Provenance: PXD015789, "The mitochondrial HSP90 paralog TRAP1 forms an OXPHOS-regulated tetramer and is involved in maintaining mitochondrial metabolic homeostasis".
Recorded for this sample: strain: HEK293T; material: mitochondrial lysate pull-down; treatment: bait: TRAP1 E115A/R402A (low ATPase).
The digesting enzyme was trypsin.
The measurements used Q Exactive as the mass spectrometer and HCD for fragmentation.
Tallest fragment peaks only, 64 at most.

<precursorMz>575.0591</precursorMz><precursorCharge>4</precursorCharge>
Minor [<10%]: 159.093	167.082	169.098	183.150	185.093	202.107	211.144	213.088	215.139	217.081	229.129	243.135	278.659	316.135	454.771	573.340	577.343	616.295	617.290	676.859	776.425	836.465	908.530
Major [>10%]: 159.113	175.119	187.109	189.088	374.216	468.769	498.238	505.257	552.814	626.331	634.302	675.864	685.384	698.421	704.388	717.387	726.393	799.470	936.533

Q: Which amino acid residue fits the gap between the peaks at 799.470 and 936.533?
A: Here the gap is 137.063, a match for histidine (H) with its residue mass of 137.059.

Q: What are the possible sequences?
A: VTLRLDTHPAM(+15.99)VTVLEMGAAR (99%)

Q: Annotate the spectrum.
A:
y5: 505.257
y4: 374.216
b11^2: 626.331
y6: 634.302
b13-H2O^2: 717.387
b8: 936.533
b10^2: 552.814
b6: 698.421
y1: 175.119
b12^2: 675.864
b13^2: 726.393
b8^2: 468.769
int DT-CO: 189.088
b7: 799.470
int PAM(+15.99): 316.135
y2-NH3: 229.129
int PA: 169.098
a8: 908.530
y6-H2O: 616.295
int DT: 217.081
int LE: 243.135
int TL: 215.139